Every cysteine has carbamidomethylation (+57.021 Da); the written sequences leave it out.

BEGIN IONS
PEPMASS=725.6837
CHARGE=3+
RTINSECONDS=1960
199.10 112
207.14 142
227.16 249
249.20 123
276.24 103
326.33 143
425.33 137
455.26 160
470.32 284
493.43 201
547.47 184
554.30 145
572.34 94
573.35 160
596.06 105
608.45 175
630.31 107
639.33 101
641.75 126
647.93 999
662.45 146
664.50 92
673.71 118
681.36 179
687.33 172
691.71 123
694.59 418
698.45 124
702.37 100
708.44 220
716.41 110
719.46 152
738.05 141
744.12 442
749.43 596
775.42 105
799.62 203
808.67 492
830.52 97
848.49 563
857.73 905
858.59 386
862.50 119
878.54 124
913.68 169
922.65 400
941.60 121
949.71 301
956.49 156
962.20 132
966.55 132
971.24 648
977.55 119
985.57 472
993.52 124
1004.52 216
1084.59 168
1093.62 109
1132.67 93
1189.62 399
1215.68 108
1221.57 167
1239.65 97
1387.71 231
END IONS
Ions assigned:
- 276.24: y2
- 662.45: y6
- 749.43: y7
- 848.49: y8
- 985.57: y9
- 493.43: y9 2+
- 1084.59: y10
- 1215.68: y11
- 608.45: y11 2+
- 1387.71: y13
- 694.59: y13 2+
- 744.12: y14 2+
- 808.67: y15 2+
- 857.73: y16 2+
- 922.65: y17 2+
- 971.24: y18 2+
- 647.93: y18 3+
- 702.37: y19 3+
- 596.06: b11 2+
- 664.50: b12 2+
- 830.52: y8-H2O
- 799.62: y15-H2O 2+
- 913.68: y17-H2O 2+
- 962.20: y18-H2O 2+
- 941.60: b18-H2O 2+
- 207.14: a2
Top candidate: AYPEVEVGDMVHVSGTVETR (confidence 99%)
Modified residues: none
Elemental formula: C93H147N25O33S
Calculated monoisotopic mass: 2174.0314 Da
Precursor mass error: -1.0 ppm
Intensity explained: 57%
Bond coverage: 14 of 19
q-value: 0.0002
Precursor neutral mass: 2174.029 Da
Residues whose order the peaks leave open: G8-D9, G15-E18, T19-R20

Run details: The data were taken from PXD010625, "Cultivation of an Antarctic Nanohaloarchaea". Recorded for this sample: run type: fraction series; organism: Candidatus Nanohaloarchaeum antarcticus with Halorubrum lacusprofundi (enrichment co-culture); material: cells (whole cell protein extract); extract: SDS-PAGE gel slice, in-gel trypsin digest; fraction: gel slice 95-175 kDa. Proteins were subjected to digestion with trypsin. These spectra were measured on Orbitrap Fusion Lumos. Fragment tolerance: 0.5 m/z.